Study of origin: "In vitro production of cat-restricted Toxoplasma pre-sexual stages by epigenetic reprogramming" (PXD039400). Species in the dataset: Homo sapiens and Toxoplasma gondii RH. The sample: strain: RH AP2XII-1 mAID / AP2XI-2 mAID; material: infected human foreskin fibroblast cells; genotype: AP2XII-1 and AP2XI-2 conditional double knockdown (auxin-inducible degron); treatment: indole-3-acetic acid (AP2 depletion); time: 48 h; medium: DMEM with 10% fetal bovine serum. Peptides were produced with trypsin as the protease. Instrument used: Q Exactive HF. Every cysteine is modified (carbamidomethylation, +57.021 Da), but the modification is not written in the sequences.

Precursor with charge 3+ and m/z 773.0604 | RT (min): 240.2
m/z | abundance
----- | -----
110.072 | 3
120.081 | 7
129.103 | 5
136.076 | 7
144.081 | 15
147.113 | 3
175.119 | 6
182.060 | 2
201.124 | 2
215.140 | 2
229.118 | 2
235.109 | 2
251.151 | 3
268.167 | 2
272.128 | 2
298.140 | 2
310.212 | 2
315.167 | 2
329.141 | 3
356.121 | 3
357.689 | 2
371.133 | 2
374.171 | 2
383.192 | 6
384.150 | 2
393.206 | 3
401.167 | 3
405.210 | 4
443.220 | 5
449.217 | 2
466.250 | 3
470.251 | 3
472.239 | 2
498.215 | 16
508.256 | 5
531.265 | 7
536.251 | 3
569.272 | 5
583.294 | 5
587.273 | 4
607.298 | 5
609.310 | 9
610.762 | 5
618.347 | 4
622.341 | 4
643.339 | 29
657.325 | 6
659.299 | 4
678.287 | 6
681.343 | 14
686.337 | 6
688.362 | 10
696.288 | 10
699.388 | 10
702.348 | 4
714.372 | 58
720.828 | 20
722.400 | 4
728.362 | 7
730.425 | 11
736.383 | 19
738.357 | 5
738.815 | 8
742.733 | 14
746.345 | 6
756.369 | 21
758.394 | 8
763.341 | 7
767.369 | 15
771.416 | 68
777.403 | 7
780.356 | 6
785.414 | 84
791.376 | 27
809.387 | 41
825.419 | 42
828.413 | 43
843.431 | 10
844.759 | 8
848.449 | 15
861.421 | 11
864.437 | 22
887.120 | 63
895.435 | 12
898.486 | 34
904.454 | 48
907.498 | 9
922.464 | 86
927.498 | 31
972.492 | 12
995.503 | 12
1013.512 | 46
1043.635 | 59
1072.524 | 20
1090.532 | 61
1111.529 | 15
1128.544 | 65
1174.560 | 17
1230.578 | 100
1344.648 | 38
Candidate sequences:
1) EATEQHLLPAVDDLAASLHMR	very strong
PTMs: none | Chemical formula: C99H161N29O33S | Calculated monoisotopic mass: 2316.1532 Da | Mass error: +2.6 ppm | Source protein: Adenylosuccinate lyase (BN1205_049720, A0A125YJ65) | Neutral mass: 2316.159 Da
Assignments:
110.072 → Imm-H
175.119 → y_1
201.124 → int SL
229.118 → int DL
251.151 → int HL
268.167 → int PAV
357.689 → y_6^2
383.192 → int PAVD
393.206 → y_7^2
401.167 → int AVDD
443.220 → y_3
643.339 → y_5
678.287 → b_6-H2O
696.288 → b_6
714.372 → y_6
767.369 → parent-NH3^3
785.414 → y_7
791.376 → b_7-H2O
809.387 → b_7
898.486 → y_8
904.454 → b_8-H2O
922.464 → b_8
995.503 → y_9-H2O
1013.512 → y_9
1072.524 → b_10-H2O
1090.532 → b_10
1111.529 → y_10-NH3
1128.544 → y_10